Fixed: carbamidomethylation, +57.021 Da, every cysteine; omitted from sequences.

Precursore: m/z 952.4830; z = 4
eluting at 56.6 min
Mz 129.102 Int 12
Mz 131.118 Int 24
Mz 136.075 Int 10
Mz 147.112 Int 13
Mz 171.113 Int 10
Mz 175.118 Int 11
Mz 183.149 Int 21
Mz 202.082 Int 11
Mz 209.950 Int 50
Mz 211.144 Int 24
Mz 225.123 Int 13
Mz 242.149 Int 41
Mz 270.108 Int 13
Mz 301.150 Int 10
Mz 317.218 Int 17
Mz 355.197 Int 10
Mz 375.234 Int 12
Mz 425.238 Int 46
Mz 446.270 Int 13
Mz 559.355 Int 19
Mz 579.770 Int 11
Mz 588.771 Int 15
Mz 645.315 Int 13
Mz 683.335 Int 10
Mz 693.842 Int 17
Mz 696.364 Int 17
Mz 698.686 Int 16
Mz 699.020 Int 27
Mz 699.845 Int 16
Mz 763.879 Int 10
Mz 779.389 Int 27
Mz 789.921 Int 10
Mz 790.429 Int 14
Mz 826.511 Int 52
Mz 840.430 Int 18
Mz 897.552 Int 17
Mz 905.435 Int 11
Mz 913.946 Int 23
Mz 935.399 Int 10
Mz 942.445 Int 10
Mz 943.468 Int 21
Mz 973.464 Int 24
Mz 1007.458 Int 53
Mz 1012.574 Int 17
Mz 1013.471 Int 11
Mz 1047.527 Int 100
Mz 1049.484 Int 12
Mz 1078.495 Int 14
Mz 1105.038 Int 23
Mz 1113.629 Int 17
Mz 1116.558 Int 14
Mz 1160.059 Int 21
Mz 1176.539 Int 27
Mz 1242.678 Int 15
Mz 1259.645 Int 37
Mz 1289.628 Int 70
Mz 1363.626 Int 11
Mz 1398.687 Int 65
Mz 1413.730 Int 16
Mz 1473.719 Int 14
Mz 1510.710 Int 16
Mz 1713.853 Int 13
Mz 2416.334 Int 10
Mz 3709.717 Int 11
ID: LQTQYNQHYIPIVDPGISNVQPSGSYKPYSDGLK (prob. 0.90)
Mods: none
Elemental formula: C172H260N44O54
Calculated monoisotopic mass: 3805.8952 Da
Error: +2.0 ppm
Share of listed intensity explained: 58%
Backbone bonds with an ion: 13 of 33
Measured neutral mass: 3805.903 Da
Residues whose order the peaks leave open: L1-Q2, T3-H8, I12-V13, P15-I17, S18-V20, P22-K27, P28-D31, G32-L33
Fragment annotation: {"y20++": 1047.53, "b10+": 1289.63, "y13+": 1398.69, "internal PIVD": 425.24, "b2+": 242.15, "y24++": 1259.65, "y7+": 779.39, "b9+": 1176.54, "y20+++ iso1": 699.02, "internal IP": 211.14, "y17++": 913.95, "y21++": 1105.04, "internal IP-CO": 183.15, "y3+": 317.22, "b11++": 693.84, "y13++": 699.85, "y20+++": 698.69, "b9++": 588.77, "y1+": 147.11, "b2-NH3+": 225.12, "b14+": 1713.85, "internal DPG": 270.11, "b10++": 645.32, "y1-H2O+": 129.10, "b9-H2O++": 579.77, "internal SN": 202.08, "b8+": 1013.47, "y17-NH3++": 905.44, "internal GI": 171.11, "imm(Y)": 136.08, "internal SNV": 301.15, "y14++": 763.88, "internal PGIS": 355.20}

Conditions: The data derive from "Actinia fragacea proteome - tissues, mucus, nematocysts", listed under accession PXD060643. Taxonomy: Actinia fragacea. Recorded for this sample: extract: SDT buffer protein extract, trypsin digest. Enzyme: trypsin. Instrument = Q Exactive HF.